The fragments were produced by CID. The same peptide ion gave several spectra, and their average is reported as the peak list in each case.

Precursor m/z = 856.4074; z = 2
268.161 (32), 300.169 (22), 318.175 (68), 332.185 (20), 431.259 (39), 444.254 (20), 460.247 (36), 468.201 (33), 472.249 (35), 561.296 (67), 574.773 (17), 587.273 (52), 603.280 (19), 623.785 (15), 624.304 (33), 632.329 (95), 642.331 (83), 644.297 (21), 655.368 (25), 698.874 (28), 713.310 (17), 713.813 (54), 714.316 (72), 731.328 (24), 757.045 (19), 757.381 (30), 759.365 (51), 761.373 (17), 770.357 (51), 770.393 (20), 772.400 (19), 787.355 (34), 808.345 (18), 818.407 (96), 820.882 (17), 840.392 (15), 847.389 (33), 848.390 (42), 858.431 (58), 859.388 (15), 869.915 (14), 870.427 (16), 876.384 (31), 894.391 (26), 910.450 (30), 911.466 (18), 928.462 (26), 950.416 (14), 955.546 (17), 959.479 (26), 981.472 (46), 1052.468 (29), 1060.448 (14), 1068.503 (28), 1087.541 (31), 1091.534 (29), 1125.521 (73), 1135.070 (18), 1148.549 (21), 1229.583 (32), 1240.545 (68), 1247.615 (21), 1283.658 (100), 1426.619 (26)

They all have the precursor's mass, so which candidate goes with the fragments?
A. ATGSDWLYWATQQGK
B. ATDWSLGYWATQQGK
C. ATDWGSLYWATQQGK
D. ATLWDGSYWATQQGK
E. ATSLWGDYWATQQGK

ATLWDGSYWATQQGK, candidate D. Number of matched b and y ions: 10 for A, 10 for B, 10 for C, 18 for D and 10 for E.

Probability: 99%
Marked peaks: 268.16 = b3-H2O, 300.17 = int(LW), 332.19 = y3, 444.25 = a4, 460.25 = y4, 472.25 = b4, 561.30 = y5, 587.27 = b5, 632.33 = y6, 644.30 = b6, 713.31 = b7-H2O, 713.81 = y12 2+, 714.32 = y12 2+ iso1, 731.33 = b7, 770.36 = y13 2+, 818.41 = y7, 820.88 = y14 2+, 847.39 = parent-H2O 2+, 876.38 = b8-H2O, 894.39 = b8, 981.47 = y8, 1068.50 = y9, 1125.52 = y10, 1240.55 = y11, 1426.62 = y12